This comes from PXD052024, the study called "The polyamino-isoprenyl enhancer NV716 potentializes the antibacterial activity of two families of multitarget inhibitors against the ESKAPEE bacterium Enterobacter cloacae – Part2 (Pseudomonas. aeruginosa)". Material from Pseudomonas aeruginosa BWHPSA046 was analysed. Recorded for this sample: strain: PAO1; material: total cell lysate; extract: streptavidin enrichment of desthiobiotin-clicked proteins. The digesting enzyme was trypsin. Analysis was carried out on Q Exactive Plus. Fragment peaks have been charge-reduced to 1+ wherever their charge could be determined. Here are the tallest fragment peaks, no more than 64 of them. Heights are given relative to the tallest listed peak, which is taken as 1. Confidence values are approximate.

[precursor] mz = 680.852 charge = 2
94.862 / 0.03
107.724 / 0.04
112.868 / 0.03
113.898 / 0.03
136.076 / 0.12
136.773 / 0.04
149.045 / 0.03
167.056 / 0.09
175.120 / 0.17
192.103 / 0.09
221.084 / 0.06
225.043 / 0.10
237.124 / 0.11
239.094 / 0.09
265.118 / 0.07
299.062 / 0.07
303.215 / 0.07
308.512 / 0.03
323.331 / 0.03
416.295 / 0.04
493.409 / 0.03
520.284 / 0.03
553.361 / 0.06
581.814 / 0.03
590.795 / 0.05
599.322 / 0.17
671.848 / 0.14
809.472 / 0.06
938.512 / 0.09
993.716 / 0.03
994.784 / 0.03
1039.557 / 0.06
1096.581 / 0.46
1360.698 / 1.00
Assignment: YTGTEQQHLKR - 0.99
PTMs: none
Monoisotopic mass: 1359.6895 Da
Explained intensity: 74%
Backbone bonds with an ion: 9 of 10
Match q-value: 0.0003
Taxon: Pseudomonas aeruginosa
Precursor neutral mass: 1359.689 Da
Residues the ladder does not order: none
Interpreted peaks:
1360.698	p
1096.581	y9
175.120	y1
599.322	y10 2+
671.848	p-H2O 2+
136.076	imm Y
237.124	a2
938.512	y7
265.118	b2
303.215	y2
809.472	y6
553.361	y4
1039.557	y8
416.295	y3
520.284	y8 2+